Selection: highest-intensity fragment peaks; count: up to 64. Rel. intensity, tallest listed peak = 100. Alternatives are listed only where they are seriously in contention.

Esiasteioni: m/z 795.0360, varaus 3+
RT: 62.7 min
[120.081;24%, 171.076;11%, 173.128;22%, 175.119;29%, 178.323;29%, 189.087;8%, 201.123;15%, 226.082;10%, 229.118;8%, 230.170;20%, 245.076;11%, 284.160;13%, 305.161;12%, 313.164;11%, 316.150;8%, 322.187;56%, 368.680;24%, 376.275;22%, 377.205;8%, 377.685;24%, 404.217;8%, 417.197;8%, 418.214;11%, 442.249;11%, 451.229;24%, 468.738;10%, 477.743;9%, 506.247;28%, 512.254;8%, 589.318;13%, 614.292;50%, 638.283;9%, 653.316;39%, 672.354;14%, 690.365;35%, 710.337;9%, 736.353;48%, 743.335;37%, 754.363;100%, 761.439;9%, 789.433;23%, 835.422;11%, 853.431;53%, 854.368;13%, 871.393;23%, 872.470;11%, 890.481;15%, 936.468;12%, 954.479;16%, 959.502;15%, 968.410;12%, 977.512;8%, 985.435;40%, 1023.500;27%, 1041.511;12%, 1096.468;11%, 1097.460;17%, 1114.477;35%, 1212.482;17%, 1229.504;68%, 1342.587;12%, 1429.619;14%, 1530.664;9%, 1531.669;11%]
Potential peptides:
* [TMT6plex]-M[Oxidation]EFTVTSLDENQEYEFR (0.99)
PTMs: a TMT 6/10/11-plex tag on the N-terminus and oxidation on M1
Formula: C101[13C]4H156N23[15N]O37S
Error: -1.1 ppm
Explained intensity: 82%
Backbone bonds with an ion: 16 of 16
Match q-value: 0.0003
From protein: Titin (Ttn, A2ASS6)
Organism: Mus musculus
Peak annotations: 120.081 F immonium; 171.076 int. TS-H2O; 173.128 int. TV-CO; 175.119 y1+; 189.087 int. TS; 201.123 int. TV; 229.118 int. LD; 230.170 whole tag; 245.076 int. DE; 305.161 y2-NH3+; 316.150 int. SLD; 322.187 y2+; 377.205 b1+; 417.197 int. TSLD; 442.249 b2-CH4SO+; 451.229 y3+; 506.247 b2+; 589.318 b3-CH4SO+; 614.292 y4+; 653.316 b3+; 690.365 b4-CH4SO+; 736.353 b4-H2O+; 743.335 y5+; 754.363 b4+; 789.433 b5-CH4SO+; 835.422 b5-H2O+; 853.431 b5+; 854.368 y6-NH3+; 871.393 y6+; 890.481 b6-CH4SO+; 936.468 b6-H2O+; 954.479 b6+; 968.410 y7-NH3+; 977.512 b7-CH4SO+; 985.435 y7+; 1023.500 b7-H2O+; 1041.511 b7+; 1096.468 y8-H2O+; 1097.460 y8-NH3+; 1114.477 y8+; 1212.482 y9-NH3+; 1229.504 y9+; 1342.587 y10+; 1429.619 y11+; 1530.664 y12+; 1531.669 y12+ M+1

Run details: The sample derives from Mus musculus. The peptides result from digestion with trypsin. Recorded on Orbitrap Fusion Lumos.